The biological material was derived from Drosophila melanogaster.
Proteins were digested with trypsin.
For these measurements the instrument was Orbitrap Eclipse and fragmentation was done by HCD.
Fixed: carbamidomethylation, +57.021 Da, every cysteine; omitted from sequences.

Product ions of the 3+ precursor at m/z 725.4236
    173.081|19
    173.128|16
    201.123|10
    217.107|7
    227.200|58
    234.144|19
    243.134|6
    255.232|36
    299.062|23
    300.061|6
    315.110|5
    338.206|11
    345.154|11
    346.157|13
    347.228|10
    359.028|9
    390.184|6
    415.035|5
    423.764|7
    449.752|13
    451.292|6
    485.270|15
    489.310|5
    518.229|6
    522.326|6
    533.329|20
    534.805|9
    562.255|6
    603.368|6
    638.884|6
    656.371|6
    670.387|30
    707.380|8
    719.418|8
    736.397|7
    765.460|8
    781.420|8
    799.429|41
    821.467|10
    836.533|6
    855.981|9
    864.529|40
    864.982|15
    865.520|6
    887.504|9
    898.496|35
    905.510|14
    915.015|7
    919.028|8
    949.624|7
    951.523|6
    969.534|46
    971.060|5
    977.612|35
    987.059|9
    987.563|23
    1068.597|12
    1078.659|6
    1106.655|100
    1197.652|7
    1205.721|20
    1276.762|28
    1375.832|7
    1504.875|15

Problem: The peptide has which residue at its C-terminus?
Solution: Residue: lysine (K).

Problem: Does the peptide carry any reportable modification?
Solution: Yes. Modification list: cyclisation to pyroglutamate on the N-terminus.

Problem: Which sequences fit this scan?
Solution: {"[Gln->pyro-Glu]-QLILARSVLEVAVEHSVLSK": 0.99}

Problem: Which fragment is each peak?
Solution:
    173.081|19 ?
    173.128|16 int LS-CO
    201.123|10 int LS
    217.107|7 ?
    227.200|58 ?
    234.144|19 y2
    243.134|6 int LE
    255.232|36 ?
    299.062|23 ?
    300.061|6 ?
    315.110|5 ?
    338.206|11 b3
    345.154|11 ?
    346.157|13 ?
    347.228|10 y3
    359.028|9 ?
    390.184|6 ?
    415.035|5 ?
    423.764|7 b8-H2O²⁺
    449.752|13 y8²⁺
    451.292|6 b4
    485.270|15 y9²⁺
    489.310|5 b9²⁺
    518.229|6 ?
    522.326|6 b5
    533.329|20 y5
    534.805|9 y10²⁺
    562.255|6 ?
    603.368|6 b11²⁺
    638.884|6 b12²⁺
    656.371|6 ?
    670.387|30 y6
    707.380|8 ?
    719.418|8 parent-H2O³⁺
    736.397|7 ?
    765.460|8 b7
    781.420|8 y7-H2O
    799.429|41 y7
    821.467|10 b15²⁺
    836.533|6 a8
    855.981|9 b16-H2O²⁺
    864.529|40 b8
    864.982|15 b16²⁺
    865.520|6 ?
    887.504|9 ?
    898.496|35 y8
    905.510|14 b17-H2O²⁺
    915.015|7 ?
    919.028|8 y17²⁺
    949.624|7 a9
    951.523|6 y9-H2O
    969.534|46 y9
    971.060|5 b18²⁺
    977.612|35 b9
    987.059|9 ?
    987.563|23 ?
    1068.597|12 y10
    1078.659|6 a10
    1106.655|100 b10
    1197.652|7 y11
    1205.721|20 b11
    1276.762|28 b12
    1375.832|7 b13
    1504.875|15 b14